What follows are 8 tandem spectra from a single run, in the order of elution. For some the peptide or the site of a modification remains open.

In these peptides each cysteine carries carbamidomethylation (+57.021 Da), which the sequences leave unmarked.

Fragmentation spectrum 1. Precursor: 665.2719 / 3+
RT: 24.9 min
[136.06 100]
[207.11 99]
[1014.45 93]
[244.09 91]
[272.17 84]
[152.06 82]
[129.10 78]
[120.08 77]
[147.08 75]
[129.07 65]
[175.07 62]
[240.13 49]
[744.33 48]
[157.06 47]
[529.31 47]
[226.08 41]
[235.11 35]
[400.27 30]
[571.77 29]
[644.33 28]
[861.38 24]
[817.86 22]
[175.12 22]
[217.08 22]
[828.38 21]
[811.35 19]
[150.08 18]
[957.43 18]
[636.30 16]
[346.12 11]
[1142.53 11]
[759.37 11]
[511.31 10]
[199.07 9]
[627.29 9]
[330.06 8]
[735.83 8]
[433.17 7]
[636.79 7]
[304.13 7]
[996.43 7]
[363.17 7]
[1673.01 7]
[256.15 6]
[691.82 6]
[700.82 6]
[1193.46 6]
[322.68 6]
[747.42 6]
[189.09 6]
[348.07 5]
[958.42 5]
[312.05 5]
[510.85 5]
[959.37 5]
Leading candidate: SSSFSEEKGES(ph)DDEKPR (99%)
Matched peaks:
| m/z | ion |
|---|---|
| 175.12 | y1 |
| 272.17 | y2 |
| 400.27 | y3 |
| 529.31 | y4 |
| 644.33 | y5 |
| 322.68 | y5^2 |
| 759.37 | y6 |
| 175.07 | b2 |
| 256.15 | y4-18^2 |
| 828.38 | y7-98 |
| 957.43 | y8-98 |
| 1014.45 | y9-98 |
| 1142.53 | y10-98 |
| 571.77 | y10-98^2 |
| 636.30 | y11-98^2 |
| 700.82 | y12-98^2 |
| 744.33 | y13-98^2 |
| 817.86 | y14-98^2 |
| 861.38 | y15-98^2 |
| 157.06 | b2-18 |
| 244.09 | b3-18 |
| 147.08 | a2 |
| 189.09 | internal SE-28 |
| 199.07 | internal SE-18 |
| 207.11 | internal SF-28 |
| 217.08 | internal SE |
| 235.11 | internal SF |
| 346.12 | internal SEE |
| 120.08 | imm F |

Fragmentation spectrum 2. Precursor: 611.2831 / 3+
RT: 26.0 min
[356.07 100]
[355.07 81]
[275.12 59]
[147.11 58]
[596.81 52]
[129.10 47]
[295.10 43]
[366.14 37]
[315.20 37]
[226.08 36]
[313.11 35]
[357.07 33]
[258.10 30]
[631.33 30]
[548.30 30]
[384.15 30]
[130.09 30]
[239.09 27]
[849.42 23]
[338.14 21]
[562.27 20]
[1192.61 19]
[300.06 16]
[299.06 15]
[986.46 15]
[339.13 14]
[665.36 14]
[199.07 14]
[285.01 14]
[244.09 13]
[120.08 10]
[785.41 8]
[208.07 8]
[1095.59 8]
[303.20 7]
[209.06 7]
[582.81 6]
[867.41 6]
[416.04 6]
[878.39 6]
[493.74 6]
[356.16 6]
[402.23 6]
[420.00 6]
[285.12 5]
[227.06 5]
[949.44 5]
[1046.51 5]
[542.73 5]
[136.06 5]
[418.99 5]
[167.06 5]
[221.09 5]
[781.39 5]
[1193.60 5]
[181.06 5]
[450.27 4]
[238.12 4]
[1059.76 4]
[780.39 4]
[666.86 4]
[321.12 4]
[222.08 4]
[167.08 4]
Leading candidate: ENSAAPS(ph)PGRPQSASPAK (99%)
Matched peaks:
| m/z | ion |
|---|---|
| 147.11 | y1 |
| 315.20 | y3 |
| 402.23 | y4 |
| 785.41 | y8 |
| 1095.59 | y11 |
| 548.30 | y11^2 |
| 244.09 | b2 |
| 129.10 | y1-18 |
| 130.09 | y1-17 |
| 582.81 | y12-98^2 |
| 631.33 | y13-98^2 |
| 666.86 | y14-98^2 |
| 226.08 | b2-18 |
| 227.06 | b2-17 |
| 313.11 | b3-18 |
| 384.15 | b4-18 |
| 949.44 | b10-98 |
| 1046.51 | b11-98 |

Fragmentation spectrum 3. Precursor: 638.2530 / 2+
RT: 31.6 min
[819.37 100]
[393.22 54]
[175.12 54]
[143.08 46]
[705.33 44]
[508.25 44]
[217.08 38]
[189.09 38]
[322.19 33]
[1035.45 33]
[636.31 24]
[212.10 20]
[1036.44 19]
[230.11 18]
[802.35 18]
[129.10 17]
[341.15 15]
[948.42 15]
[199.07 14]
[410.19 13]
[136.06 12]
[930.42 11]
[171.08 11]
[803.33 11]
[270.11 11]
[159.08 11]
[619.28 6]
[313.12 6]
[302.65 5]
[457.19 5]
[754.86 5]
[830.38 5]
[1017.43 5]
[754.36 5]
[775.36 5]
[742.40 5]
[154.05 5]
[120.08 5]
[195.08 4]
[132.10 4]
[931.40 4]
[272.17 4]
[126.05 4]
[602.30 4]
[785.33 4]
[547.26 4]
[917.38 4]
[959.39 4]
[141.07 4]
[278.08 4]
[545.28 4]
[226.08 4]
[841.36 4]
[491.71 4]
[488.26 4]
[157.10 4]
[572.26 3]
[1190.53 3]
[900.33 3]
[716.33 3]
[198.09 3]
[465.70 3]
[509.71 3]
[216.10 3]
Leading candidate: AASENS(ph)QDAFR (99%)
Matched peaks:
| m/z | ion |
|---|---|
| 175.12 | y1 |
| 322.19 | y2 |
| 393.22 | y3 |
| 508.25 | y4 |
| 636.31 | y5 |
| 143.08 | b2 |
| 230.11 | b3 |
| 619.28 | y5-17 |
| 705.33 | y6-98 |
| 819.37 | y7-98 |
| 900.33 | y7-17 |
| 410.19 | y7-98^2 |
| 948.42 | y8-98 |
| 1035.45 | y9-98 |
| 212.10 | b3-18 |
| 341.15 | b4-18 |
| 141.07 | internal AS-18 |
| 159.08 | internal AS |
| 189.09 | internal SE-28 |
| 199.07 | internal SE-18 |
| 217.08 | internal SE |
| 120.08 | imm F |

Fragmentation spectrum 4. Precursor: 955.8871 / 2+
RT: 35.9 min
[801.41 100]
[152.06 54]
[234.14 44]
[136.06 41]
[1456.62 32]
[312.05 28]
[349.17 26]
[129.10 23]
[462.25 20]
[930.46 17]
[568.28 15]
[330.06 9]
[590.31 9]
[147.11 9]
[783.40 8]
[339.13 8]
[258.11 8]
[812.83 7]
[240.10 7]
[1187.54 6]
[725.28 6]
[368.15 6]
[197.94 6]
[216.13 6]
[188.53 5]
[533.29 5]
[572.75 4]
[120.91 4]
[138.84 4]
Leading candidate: ADT(ph)PSGDEQEPNGALDSK (60%); alternatively ADTPS(ph)GDEQEPNGALDSK (40%)
The site of the modification is ambiguous.
Matched peaks under the best match:
| m/z | ion |
|---|---|
| 147.11 | y1 |
| 234.14 | y2 |
| 349.17 | y3 |
| 462.25 | y4 |
| 533.29 | y5 |
| 590.31 | y6 |
| 801.41 | y8 |
| 930.46 | y9 |
| 129.10 | y1-18 |
| 216.13 | y2-18 |
| 783.40 | y8-18 |
| 240.10 | internal EQ-18 |
| 258.11 | internal EQ |

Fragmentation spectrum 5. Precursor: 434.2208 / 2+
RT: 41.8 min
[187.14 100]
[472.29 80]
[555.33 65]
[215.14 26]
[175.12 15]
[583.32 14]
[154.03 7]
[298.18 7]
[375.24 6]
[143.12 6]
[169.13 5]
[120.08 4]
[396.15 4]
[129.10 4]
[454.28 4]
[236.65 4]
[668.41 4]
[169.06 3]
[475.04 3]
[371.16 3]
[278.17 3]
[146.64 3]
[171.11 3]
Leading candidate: TLT(ph)PSLR (99%)
Matched peaks:
| m/z | ion |
|---|---|
| 175.12 | y1 |
| 375.24 | y3 |
| 472.29 | y4 |
| 236.65 | y4^2 |
| 215.14 | b2 |
| 396.15 | b3 |
| 555.33 | y5-98 |
| 278.17 | y5-98^2 |
| 668.41 | y6-98 |
| 298.18 | b3-98 |
| 187.14 | a2 |

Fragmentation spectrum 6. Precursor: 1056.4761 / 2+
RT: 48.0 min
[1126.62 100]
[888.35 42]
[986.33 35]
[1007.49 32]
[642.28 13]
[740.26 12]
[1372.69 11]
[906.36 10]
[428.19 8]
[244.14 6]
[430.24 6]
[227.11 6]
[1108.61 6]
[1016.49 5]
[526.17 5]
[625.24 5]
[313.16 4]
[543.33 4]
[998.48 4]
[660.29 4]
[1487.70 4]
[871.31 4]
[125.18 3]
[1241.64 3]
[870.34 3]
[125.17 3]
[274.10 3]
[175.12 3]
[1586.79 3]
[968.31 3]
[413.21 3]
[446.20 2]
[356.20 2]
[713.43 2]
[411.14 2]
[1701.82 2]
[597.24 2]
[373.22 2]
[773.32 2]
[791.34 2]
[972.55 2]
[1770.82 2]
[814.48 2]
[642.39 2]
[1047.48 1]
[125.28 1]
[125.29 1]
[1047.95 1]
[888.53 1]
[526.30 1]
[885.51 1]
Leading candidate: SRS(ph)DVDMDPGSATAVLGPTR (98%)
Matched peaks:
| m/z | ion |
|---|---|
| 175.12 | y1 |
| 373.22 | y3 |
| 430.24 | y4 |
| 543.33 | y5 |
| 642.39 | y6 |
| 713.43 | y7 |
| 814.48 | y8 |
| 885.51 | y9 |
| 972.55 | y10 |
| 1126.62 | y12 |
| 1241.64 | y13 |
| 1372.69 | y14 |
| 1487.70 | y15 |
| 1586.79 | y16 |
| 1701.82 | y17 |
| 244.14 | b2 |
| 411.14 | b3 |
| 526.17 | b4 |
| 625.24 | b5 |
| 740.26 | b6 |
| 986.33 | b8 |
| 356.20 | y3-17 |
| 413.21 | y4-17 |
| 526.30 | y5-17 |
| 1108.61 | y12-18 |
| 1770.82 | y18-98 |
| 227.11 | b2-17 |
| 313.16 | b3-98 |
| 428.19 | b4-98 |
| 642.28 | b6-98 |
| 773.32 | b7-98 |
| 888.35 | b8-98 |
| 968.31 | b8-18 |
| 597.24 | a5 |
| 1007.49 | precursor-98^2 |
| 1047.48 | precursor-18^2 |
| 1047.95 | precursor-17^2 |

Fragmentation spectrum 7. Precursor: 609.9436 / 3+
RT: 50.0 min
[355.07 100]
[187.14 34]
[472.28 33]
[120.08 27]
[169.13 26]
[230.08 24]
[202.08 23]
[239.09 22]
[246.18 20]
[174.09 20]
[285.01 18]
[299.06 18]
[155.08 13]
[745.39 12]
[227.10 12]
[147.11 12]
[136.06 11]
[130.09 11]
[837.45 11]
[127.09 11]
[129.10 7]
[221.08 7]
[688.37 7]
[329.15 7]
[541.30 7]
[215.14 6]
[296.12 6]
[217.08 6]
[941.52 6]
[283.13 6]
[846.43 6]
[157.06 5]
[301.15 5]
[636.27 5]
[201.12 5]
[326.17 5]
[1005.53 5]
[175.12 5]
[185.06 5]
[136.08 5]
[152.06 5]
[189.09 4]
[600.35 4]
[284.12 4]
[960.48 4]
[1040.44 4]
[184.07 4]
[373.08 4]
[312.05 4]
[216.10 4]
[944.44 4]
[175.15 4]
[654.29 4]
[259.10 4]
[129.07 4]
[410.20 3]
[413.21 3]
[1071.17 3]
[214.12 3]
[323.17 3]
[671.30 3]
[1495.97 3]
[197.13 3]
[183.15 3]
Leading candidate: NSGPVSEVNTGFS(ph)PEVK (99%)
Matched peaks:
| m/z | ion |
|---|---|
| 147.11 | y1 |
| 246.18 | y2 |
| 472.28 | y4 |
| 202.08 | b2 |
| 259.10 | b3 |
| 671.30 | b7 |
| 129.10 | y1-18 |
| 130.09 | y1-17 |
| 541.30 | y5-98 |
| 688.37 | y6-98 |
| 745.39 | y7-98 |
| 846.43 | y8-98 |
| 960.48 | y9-98 |
| 1040.44 | y9-18 |
| 184.07 | b2-18 |
| 185.06 | b2-17 |
| 174.09 | a2 |
| 326.17 | internal PEV |
| 120.08 | imm F |

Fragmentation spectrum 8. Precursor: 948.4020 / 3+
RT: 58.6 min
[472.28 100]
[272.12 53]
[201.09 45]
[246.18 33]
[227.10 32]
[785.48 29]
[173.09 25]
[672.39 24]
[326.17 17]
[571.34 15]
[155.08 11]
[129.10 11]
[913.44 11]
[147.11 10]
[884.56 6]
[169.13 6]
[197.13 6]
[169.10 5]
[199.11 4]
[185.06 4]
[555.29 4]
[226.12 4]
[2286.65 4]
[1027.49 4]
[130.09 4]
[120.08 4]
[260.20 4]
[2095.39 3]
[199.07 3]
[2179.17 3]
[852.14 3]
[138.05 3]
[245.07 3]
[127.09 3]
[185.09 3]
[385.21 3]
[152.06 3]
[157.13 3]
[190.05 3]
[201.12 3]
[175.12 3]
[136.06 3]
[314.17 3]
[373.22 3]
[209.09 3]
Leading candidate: AEALSS(ph)LHGDDQDS(ph)EDEVLTVPEVK (45%); alternatively AEALS(ph)SLHGDDQDS(ph)EDEVLTVPEVK (35%); alternatively AEALS(ph)S(ph)LHGDDQDSEDEVLTVPEVK (10%)
The site of the modification is ambiguous.
Matched peaks under the best match:
| m/z | ion |
|---|---|
| 147.11 | y1 |
| 246.18 | y2 |
| 472.28 | y4 |
| 571.34 | y5 |
| 672.39 | y6 |
| 785.48 | y7 |
| 201.09 | b2 |
| 272.12 | b3 |
| 385.21 | b4 |
| 129.10 | y1-18 |
| 130.09 | y1-17 |
| 173.09 | a2 |
| 169.13 | internal VP-28 |
| 197.13 | internal VP |
| 199.11 | internal PE-28 |
| 201.12 | internal LS |
| 209.09 | internal PE-18 |
| 227.10 | internal PE |
| 245.07 | internal ED |
| 314.17 | internal EAL |
| 326.17 | internal VPE |

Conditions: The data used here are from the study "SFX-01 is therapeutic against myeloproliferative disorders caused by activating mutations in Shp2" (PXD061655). Sample source (organism): Mus musculus. The sample: material: CD11b+ myeloid bone marrow cells; genotype: Ptpn11 D61G heterozygous; time: 2 h; medium: serum-free medium; extract: TiO2-enriched phosphopeptides. For digestion, trypsin was used. Spectrometer: Q Exactive.